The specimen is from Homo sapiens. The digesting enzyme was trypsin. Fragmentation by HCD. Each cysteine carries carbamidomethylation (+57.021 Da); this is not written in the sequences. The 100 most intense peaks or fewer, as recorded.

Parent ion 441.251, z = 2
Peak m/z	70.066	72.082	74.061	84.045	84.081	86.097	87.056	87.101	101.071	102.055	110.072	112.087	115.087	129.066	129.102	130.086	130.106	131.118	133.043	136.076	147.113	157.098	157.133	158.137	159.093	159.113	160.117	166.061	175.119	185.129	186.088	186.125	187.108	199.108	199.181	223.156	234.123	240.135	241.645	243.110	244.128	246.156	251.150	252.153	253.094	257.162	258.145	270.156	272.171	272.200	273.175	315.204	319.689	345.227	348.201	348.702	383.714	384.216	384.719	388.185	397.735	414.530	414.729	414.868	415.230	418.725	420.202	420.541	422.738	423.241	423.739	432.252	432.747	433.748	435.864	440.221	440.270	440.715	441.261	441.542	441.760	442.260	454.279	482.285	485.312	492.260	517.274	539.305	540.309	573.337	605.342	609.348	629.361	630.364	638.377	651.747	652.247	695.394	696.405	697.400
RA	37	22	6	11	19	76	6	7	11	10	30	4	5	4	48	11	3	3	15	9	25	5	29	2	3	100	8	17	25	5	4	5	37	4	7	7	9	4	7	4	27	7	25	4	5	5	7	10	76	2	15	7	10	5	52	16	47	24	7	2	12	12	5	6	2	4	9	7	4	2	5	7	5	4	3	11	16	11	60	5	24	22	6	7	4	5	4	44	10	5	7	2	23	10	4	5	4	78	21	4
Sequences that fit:
  SVGVGHVAR: almost certain, 99%
Mods: none
Calculated monoisotopic mass: 880.4879 Da
Measured neutral mass: 880.487 Da
Order not shown by the fragments: none
Ions assigned: 72.082 (Imm-V), 110.072 (Imm-H), 112.087 (Imm-R-NH3), 159.113 (a2), 160.117 (a2 M+1), 175.119 (y1), 187.108 (b2), 241.645 (y4^2+), 244.128 (b3), 246.156 (y2), 270.156 (y5^2+), 319.689 (y6^2+), 345.227 (y3), 348.201 (y7^2+), 348.702 (y7^2+ M+1), 397.735 (y8^2+), 482.285 (y4), 539.305 (y5), 540.309 (y5 M+1), 638.377 (y6), 695.394 (y7)